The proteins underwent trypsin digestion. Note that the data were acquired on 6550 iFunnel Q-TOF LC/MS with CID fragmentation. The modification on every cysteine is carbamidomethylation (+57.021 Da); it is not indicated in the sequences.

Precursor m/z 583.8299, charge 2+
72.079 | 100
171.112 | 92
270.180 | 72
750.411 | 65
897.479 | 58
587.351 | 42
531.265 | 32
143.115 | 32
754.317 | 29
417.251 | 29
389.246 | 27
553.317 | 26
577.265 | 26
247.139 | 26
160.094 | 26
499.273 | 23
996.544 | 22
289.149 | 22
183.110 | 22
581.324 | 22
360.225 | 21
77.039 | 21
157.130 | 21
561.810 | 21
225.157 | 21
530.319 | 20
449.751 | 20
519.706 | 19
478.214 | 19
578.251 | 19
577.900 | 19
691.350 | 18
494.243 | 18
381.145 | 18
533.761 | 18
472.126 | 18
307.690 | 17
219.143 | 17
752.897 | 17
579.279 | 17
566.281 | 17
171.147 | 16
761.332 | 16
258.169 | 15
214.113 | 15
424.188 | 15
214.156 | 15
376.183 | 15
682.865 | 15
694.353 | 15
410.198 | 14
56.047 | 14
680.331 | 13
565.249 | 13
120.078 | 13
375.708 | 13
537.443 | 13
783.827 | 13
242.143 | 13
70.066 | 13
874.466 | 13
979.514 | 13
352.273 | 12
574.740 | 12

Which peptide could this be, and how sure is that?
VAVFYGGVNIK
Probability: 99%

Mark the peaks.
587.351 = y6 | 750.411 = y7 | 375.708 = y7++ | 897.479 = y8 | 996.544 = y9 | 171.112 = b2 | 270.180 = b3 | 417.251 = b4 | 694.353 = b7 | 979.514 = y9-NH3 | 143.115 = a2 | 72.079 = imm V | 120.078 = imm F

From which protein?
RNA helicase (L484_011633, W9RQF9, Morus notabilis), residues 202 to 212.

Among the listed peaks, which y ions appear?
y6, y7, y8 and y9.

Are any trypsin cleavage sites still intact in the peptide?
No missed sites.